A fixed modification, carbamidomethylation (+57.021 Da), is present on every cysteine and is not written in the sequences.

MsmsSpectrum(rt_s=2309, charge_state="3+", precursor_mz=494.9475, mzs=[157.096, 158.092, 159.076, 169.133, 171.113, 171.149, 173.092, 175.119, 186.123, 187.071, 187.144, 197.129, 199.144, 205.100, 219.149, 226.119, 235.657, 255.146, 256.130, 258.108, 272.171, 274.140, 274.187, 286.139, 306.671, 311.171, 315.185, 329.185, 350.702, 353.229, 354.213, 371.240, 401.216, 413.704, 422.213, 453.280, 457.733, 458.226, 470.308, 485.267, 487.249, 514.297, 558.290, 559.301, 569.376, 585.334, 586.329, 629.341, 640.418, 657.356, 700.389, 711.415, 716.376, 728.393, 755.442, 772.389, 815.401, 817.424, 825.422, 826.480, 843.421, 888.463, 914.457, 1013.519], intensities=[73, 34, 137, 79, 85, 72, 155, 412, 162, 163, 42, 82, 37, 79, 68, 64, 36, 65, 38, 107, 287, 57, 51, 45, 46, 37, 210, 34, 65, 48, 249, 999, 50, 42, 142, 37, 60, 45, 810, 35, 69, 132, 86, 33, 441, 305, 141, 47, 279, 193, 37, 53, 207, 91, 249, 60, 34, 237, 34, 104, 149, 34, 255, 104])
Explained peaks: 175.12 -> y1, 274.19 -> y2, 371.24 -> y3, 186.12 -> y3(2+), 470.31 -> y4, 235.66 -> y4(2+), 569.38 -> y5, 640.42 -> y6, 755.44 -> y7, 826.48 -> y8, 487.25 -> b4, 657.36 -> b6, 329.19 -> b6(2+), 728.39 -> b7, 843.42 -> b8, 422.21 -> b8(2+), 914.46 -> b9, 457.73 -> b9(2+), 1013.52 -> b10, 158.09 -> y1-17, 353.23 -> y3-18, 453.28 -> y4-17, 354.21 -> b3-18, 413.70 -> b8-17(2+), 159.08 -> internal AD-28, 169.13 -> internal VP-28, 171.11 -> internal VA, 171.15 -> internal VV-28, 187.07 -> internal AD, 197.13 -> internal VP, 199.14 -> internal VV, 258.11 -> internal AAD, 286.14 -> internal DVA, 458.23 -> internal KDDV
Proposed peptide: KKDDVAADAVVPVR
Estimated confidence: firm
Modifications: none | Chemical formula: C64H111N19O21 | Theoretical neutral mass: 1481.8202 Da | Intensity explained: 68% | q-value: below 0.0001 | Source protein: UDP-N-acetylmuramoylalanine--D-glutamate ligase (murD, Q1LIM4) | Location: 297-310 | Taxon: Cupriavidus metallidurans | Order not fixed by the main ion series: K1-D4, V5-A6

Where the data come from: Sample organism: Cupriavidus metallidurans CH34. Recorded for this sample: medium: Tris-buffered mineral salt medium with sodium gluconate. The peptides result from digestion with trypsin. MS/MS on Orbitrap Exploris 480, fragmentation by HCD.